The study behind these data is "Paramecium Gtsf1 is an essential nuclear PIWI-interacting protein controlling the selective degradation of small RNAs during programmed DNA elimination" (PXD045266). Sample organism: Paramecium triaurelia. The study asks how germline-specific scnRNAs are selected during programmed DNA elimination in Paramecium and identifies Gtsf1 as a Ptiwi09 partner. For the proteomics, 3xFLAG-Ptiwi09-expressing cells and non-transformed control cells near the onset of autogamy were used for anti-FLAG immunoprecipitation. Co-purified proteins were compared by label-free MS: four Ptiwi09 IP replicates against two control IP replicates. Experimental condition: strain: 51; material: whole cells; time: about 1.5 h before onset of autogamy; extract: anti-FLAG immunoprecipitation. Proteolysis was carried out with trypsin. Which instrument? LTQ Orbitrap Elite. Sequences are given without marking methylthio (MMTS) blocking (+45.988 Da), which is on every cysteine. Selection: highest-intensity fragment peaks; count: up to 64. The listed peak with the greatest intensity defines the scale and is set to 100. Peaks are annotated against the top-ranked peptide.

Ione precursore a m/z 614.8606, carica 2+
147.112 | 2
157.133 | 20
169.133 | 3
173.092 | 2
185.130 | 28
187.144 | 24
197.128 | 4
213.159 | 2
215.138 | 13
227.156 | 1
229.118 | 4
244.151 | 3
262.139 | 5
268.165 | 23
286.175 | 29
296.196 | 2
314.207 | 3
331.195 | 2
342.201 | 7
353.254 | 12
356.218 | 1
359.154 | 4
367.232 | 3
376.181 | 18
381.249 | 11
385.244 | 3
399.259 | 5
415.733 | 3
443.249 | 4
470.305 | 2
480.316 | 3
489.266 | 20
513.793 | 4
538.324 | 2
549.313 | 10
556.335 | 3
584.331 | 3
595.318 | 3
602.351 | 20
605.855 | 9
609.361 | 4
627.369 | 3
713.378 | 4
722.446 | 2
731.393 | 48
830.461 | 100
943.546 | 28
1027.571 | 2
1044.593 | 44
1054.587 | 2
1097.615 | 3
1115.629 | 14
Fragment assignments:
ion	m/z
y(1)	147.112
a(2)	157.133
int. AT	173.092
b(2)	185.130
int. TI-28	187.144
int. TI-18	197.128
int. IV	213.159
int. TI	215.138
int. VE	229.118
y(2)	262.139
b(3)-18	268.165
b(3)	286.175
int. TIV-18	296.196
int. TIV	314.207
int. IVE	342.201
int. EIL	356.218
y(3)-17	359.154
y(3)	376.181
b(4)-18	381.249
int. ATIV	385.244
b(4)	399.259
y(7)(2+)	415.733
int. TIVE	443.249
b(5)-18	480.316
y(4)	489.266
y(9)-18(2+)	513.793
y(10)-18(2+)	549.313
y(5)	602.351
p-18(2+)	605.855
b(6)-18	609.361
b(6)	627.369
y(6)-18	713.378
b(7)-18	722.446
y(6)	731.393
y(7)	830.461
y(8)	943.546
y(9)-17	1027.571
y(9)	1044.593
y(10)-18	1097.615
y(10)	1115.629
What it could be:
1. LATIVEILNDK [near certain]
Modified residues: none
Chemical formula: C55H97N13O18
Monoisotopic mass: 1227.7075 Da
Error: -0.7 ppm
Cleavages seen: 10 of 10
Precursor neutral mass: 1227.707 Da